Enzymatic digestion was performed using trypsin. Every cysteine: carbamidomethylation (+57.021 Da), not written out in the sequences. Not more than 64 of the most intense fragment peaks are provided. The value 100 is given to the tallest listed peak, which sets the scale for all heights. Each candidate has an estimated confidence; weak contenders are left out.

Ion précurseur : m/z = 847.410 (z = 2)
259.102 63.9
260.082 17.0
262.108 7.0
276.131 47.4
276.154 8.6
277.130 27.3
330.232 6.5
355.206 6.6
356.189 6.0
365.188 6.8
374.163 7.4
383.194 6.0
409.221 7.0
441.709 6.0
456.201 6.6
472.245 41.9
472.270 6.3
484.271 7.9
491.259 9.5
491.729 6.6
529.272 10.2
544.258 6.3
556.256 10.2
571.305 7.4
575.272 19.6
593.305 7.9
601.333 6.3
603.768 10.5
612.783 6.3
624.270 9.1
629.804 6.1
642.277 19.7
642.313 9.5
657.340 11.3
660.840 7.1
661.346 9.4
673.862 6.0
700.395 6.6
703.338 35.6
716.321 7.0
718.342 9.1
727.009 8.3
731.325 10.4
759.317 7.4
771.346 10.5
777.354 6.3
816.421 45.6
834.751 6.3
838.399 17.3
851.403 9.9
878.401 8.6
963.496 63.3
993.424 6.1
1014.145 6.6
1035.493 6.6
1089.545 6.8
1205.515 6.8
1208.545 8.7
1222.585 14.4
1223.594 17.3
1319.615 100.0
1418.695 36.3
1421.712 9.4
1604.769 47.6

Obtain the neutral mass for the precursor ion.
The value is 1692.805 Da, the product of (m/z − 1.00728) and 2.

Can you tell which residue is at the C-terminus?
Alanine [A].

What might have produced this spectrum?
IPSYNQLFSGDPVWA
Estimated probability: 99%
Other contenders: none

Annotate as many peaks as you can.
276.131: y2
356.189: NQL internal
575.272: b5
703.338: b6
731.325: y7
816.421: b7
838.399: parent-H2O^2+
878.401: y8
963.496: b8
1089.545: b10-H2O
1222.585: b11
1223.594: b11 isotope
1319.615: b12
1418.695: b13
1604.769: b14